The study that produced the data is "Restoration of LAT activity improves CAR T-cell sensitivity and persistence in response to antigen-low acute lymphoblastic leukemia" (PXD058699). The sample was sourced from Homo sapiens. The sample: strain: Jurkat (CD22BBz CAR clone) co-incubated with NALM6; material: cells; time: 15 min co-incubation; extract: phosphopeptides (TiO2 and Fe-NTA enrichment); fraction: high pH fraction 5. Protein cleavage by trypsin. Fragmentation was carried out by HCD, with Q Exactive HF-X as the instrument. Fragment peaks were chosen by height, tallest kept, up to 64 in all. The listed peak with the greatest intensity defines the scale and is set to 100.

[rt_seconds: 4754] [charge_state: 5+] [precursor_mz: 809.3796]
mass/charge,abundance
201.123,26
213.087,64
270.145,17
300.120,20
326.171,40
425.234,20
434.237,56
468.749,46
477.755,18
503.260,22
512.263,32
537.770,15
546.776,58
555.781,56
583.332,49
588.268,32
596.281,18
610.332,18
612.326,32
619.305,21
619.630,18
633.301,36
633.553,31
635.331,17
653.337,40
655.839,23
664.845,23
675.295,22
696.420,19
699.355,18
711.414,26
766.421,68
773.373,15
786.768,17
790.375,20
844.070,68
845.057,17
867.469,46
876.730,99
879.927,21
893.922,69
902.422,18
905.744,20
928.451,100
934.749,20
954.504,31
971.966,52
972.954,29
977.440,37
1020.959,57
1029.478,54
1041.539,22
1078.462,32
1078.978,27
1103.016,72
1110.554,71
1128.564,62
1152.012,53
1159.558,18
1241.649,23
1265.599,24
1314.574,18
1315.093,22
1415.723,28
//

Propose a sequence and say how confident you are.
RPPSQSLTSSSLSSPDIFDSPS[+79.9663]PEEDKEEHISLAHR
How sure: 0.99

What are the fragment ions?
583.332 → y5
696.420 → y6 +I
610.332 → y10++
977.440 → y16++
1020.959 → y17++ +S
1078.462 → y18++ +D
1152.012 → y19++ +F
1314.574 → y22++ +PDI
876.730 → y22+++
905.744 → y23+++ +S
934.749 → y24+++ +S
653.337 → b6
766.421 → b7 +L
867.469 → b8 +T
434.237 → b8++
954.504 → b9 +S
477.755 → b9++
1041.539 → b10 +S
1128.564 → b11 +S
1241.649 → b12 +L
664.845 → b13++ +S
1415.723 → b14 +S
537.770 → y9-NH3++
879.927 → y15-H3PO4++
928.451 → y16-H3PO4++
971.966 → y17-H3PO4++
1029.478 → y18-H3PO4++
1103.016 → y19-H3PO4++
1159.558 → y20-H3PO4++
1265.599 → y22-H3PO4++
635.331 → b6-H2O
425.234 → b8-H2O++
468.749 → b9-H2O++
512.263 → b10-H2O++
1110.554 → b11-H2O
555.781 → b11-H2O++
612.326 → b12-H2O++
655.839 → b13-H2O++
699.355 → b14-H2O++
201.123 → internal SL
213.087 → internal PD
300.120 → internal SPD
326.171 → internal PDI
588.268 → internal PDIFD
675.295 → internal PDIFDS

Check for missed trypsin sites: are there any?
1, namely after K27.

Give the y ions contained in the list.
y5, y6, y10, y16, y17, y18, y19, y22, y23 and y24.